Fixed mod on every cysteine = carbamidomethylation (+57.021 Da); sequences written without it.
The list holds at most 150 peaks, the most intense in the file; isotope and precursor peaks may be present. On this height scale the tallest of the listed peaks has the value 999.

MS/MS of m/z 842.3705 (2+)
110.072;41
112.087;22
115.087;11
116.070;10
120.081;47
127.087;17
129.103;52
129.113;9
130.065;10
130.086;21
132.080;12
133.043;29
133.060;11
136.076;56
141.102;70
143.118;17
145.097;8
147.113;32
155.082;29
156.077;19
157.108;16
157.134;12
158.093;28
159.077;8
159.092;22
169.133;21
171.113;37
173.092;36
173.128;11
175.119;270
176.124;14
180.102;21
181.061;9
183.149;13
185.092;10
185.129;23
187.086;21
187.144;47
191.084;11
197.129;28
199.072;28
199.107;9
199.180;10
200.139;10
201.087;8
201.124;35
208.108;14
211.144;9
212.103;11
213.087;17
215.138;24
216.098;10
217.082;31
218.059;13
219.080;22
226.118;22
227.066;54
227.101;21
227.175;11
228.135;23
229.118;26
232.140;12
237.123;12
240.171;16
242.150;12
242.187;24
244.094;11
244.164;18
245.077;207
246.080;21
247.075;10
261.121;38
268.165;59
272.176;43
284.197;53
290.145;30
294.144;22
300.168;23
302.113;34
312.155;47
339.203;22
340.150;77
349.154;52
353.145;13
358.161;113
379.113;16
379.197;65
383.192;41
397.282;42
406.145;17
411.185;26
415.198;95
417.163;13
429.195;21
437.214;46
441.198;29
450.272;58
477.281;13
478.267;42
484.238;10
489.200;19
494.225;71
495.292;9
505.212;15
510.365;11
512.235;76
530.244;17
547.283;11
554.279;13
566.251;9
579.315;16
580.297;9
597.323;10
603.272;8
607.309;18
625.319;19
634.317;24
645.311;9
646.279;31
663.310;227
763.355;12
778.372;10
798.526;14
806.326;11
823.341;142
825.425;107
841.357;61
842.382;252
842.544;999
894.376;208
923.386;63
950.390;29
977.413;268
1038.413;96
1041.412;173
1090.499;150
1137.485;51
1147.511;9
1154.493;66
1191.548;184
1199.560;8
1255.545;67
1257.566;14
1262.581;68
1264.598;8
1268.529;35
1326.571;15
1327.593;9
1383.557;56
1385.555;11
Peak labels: 175.119 (y1), 290.145 (y2), 437.214 (y3), 566.251 (y4), 663.310 (y5), 823.341 (y6), 894.376 (y7), 1041.412 (y8), 1154.493 (y9), 1255.545 (y10), 1326.571 (y11), 245.077 (b2), 358.161 (b3), 429.195 (b4), 530.244 (b5), 157.108 (y1-18), 158.093 (y1-17), 646.279 (y5-17), 977.413 (y8-64), 1090.499 (y9-64), 1191.548 (y10-64), 1262.581 (y11-64), 227.066 (b2-18), 340.150 (b3-18), 411.185 (b4-18), 512.235 (b5-18), 625.319 (b6-18), 217.082 (a2), 379.113 (int(M[+15.9949]AC)), 489.200 (int(PEFD)), 112.087 (immonium R-17), 120.081 (immonium F), 129.113 (immonium R), 133.043 (immonium C(cam)), 176.124 (y1 M+1), 246.080 (b2 M+1)
Putative IDs:
- EDLATIM[+15.9949]ACPEFDR | 0.99
PTMs: oxidation on M7
Precursor mass error: -0.9 ppm
Share of listed intensity explained: 41%
Bonds covered: 12 of 13
Observed mass: 1682.726 Da
Order not shown by the fragments: E1-D2

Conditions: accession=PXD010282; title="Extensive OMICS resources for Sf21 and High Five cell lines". Species in the dataset: Spodoptera frugiperda and Trichoplusia ni. Peptides were produced with trypsin as the protease. The software merged each recognised isotope cluster into one peak at charge 1.